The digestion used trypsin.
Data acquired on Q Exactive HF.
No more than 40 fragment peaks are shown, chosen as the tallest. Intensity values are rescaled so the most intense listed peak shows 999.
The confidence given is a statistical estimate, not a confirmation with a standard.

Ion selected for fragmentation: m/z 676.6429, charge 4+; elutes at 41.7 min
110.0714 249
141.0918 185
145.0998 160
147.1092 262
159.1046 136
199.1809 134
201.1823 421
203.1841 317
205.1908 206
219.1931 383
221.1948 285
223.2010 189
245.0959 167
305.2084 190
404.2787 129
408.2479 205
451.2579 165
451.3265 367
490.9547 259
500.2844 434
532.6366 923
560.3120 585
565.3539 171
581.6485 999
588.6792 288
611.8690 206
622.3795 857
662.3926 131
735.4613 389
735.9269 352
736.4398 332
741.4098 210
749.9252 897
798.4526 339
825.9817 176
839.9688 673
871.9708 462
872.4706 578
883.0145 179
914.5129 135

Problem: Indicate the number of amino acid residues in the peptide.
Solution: 15 residues in total.

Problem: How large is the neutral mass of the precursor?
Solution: That works out to 2702.542 Da: (m/z − 1.00728) × 4.

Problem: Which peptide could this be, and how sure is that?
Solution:
1. [iTRAQ8plex]-VK[iTRAQ8plex]DRDEFPM[Oxidation]ILIGNK[iTRAQ8plex] - 99%

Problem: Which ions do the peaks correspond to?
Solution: {"internal-PM[Oxidation]": 245.0959, "tag ion": 305.2084, "b1": 404.2787, "b5+++": 408.2479, "b6+++": 451.2579, "b7+++": 500.2844, "b8+++": 532.6366, "y2": 565.3539, "b9+++": 581.6485, "b5++": 611.8690, "y3": 622.3795, "y4": 735.4613, "y10++": 741.4098, "b7++": 749.9252, "b8++": 798.4526, "b9++": 871.9708, "b9++ iso1": 872.4706}

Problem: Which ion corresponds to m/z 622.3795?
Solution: Ion: y3. m/z: 622.3795. Corresponds to the last 3 residues (GNK), charge 1+.

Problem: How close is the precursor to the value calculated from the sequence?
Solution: Calculated m/z 676.6462 implies an error of -4.9 ppm.